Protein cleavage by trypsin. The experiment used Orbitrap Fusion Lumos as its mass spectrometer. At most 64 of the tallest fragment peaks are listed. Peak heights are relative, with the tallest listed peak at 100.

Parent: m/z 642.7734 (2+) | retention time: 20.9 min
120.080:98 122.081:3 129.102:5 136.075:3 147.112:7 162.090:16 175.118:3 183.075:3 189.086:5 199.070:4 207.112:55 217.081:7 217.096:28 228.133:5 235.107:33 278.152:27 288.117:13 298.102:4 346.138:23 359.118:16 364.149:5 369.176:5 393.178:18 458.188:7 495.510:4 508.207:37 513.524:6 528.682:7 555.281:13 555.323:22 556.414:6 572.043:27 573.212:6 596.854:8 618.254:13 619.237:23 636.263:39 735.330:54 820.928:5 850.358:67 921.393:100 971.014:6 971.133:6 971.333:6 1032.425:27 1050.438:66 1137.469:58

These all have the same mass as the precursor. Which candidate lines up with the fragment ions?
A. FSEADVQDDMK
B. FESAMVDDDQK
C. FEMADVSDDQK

A

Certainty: confident
Annotated peaks:
- 921.393: y8
- 120.080: F immonium
- 850.358: y7
- 1050.438: y9
- 1137.469: y10
- 207.112: a2
- 735.330: y6
- 636.263: y5
- 508.207: y4
- 235.107: b2
- 217.096: b2-18
- 278.152: y2
- 1032.425: y9-18
- 346.138: b3-18
- 619.237: y5-17
- 393.178: y3
- 359.118: int QDD
- 618.254: y5-18
- 288.117: int SEA
- 217.081: int SE
- 458.188: int DVQD
- 147.112: y1
- 129.102: y1-18
- 189.086: int SE-28
- 228.133: int VQ
- 364.149: b3
- 199.070: int SE-18